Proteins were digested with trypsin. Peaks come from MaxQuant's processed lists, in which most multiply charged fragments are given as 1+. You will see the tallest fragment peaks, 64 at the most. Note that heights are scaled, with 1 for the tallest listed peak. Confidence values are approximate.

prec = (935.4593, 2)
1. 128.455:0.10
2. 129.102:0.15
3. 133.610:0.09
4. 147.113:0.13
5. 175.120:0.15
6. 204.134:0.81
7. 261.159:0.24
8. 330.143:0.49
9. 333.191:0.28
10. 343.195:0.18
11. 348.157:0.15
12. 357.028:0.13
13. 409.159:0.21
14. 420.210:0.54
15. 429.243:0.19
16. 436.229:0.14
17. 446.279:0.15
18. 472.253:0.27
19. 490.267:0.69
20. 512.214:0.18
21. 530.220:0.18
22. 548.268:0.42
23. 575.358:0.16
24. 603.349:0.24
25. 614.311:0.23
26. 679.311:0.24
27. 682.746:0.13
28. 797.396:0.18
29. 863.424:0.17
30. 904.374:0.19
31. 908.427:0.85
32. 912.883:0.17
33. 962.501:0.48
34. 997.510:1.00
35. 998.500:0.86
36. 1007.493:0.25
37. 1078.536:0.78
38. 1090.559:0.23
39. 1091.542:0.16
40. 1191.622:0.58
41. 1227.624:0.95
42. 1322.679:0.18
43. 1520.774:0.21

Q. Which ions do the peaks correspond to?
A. {"147.113": "y1 +K", "204.134": "y2 +G", "420.210": "y4 +SE", "548.268": "y6 +GA", "679.311": "y7 +M", "863.424": "y9 +AL", "962.501": "y10 +V", "1090.559": "y11 +Q", "1227.624": "y12 +H", "614.311": "y12 2+", "530.220": "b5", "908.427": "b8 +IHQ", "1007.493": "b9 +V", "1078.536": "b10 +A", "1191.622": "b11 +L", "129.102": "y1-H2O", "512.214": "b5-H2O", "330.143": "int PYS-H2O", "348.157": "int PYS", "436.229": "int HQVA"}

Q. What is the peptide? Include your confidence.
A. (-17.03)-QAPYSIHQVALMGASEGK (99%)

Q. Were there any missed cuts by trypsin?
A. No, none.

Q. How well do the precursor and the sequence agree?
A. With a calculated m/z of 935.4618, the error comes to -2.7 ppm.